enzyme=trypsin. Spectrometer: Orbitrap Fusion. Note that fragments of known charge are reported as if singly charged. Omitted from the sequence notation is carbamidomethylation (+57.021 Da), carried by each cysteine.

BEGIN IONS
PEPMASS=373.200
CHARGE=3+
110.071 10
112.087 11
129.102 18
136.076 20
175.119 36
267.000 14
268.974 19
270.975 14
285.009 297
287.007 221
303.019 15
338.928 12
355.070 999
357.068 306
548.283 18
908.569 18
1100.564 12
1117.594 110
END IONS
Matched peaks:
imm. R-NH3	112.09
y1	175.12
y4	548.28
parent	1117.59
Candidate: RQERPFER
Conf.: 0.90
Alternatives: none
Modified residues: none | Calculated monoisotopic mass: 1116.5788 Da | Share of listed intensity explained: 8% | Neutral mass: 1116.578 Da | Order not shown by the fragments: R1-R4, P5-E7